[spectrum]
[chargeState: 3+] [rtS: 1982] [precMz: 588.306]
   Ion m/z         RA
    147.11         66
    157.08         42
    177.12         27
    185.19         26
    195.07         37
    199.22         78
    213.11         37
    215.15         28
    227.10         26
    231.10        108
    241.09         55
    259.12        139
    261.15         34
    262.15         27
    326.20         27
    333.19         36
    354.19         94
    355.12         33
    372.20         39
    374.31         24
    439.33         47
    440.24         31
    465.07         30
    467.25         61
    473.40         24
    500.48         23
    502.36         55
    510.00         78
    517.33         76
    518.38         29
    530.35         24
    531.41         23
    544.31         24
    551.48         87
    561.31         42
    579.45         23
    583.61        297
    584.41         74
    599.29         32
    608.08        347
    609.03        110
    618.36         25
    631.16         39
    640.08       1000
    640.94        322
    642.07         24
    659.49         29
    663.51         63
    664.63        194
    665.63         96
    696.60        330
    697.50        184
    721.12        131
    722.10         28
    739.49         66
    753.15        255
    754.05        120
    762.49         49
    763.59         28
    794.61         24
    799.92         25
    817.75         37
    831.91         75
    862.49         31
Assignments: 147.11 -> y1+ +K | 333.19 -> y3+ +GE | 517.33 -> y5+ +PS | 618.36 -> y6+ +T | 862.49 -> y8+ +PF | 583.61 -> y10++ +M[Oxidation]R | 640.08 -> y11++ +L | 696.60 -> y12++ +I | 753.15 -> y13++ +L | 372.20 -> b3+ +EEL | 241.09 -> b2-H2O+ | 354.19 -> b3-H2O+ | 467.25 -> b4-H2O+ | 231.10 -> a2+ | 355.12 -> b3-H2O+ isotope | 518.38 -> y5+ isotope
Suggested sequence: EELILM[Oxidation]RPFTPSGEK, very high, 99%
Monoisotopic mass: 1761.8971 Da | Matched intensity: 45% | Backbone bonds with an ion: 9 of 14 | Protein: Uncharacterized protein (Ccel_0698, B8I7S0) | Location: 742-756 | Organism: Ruminiclostridium cellulolyticum | Precursor neutral mass: 1761.896 Da

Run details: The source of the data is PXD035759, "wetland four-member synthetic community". The sample: organism: Ruminiclostridium cellulolyticum + Desulfovibrio vulgaris + Methanospirillum hungatei + Methanosaeta concilii; strain: H10 + Hildenborough + JF-1 + GP6; material: cells (quad-culture cell pellet); medium: modified VM medium with 10 g/L cellulose. Cleaved with trypsin. The measurements used LTQ Orbitrap Elite as the mass spectrometer and HCD for fragmentation. Fragments were measured at unit resolution, so match them within 0.5 m/z.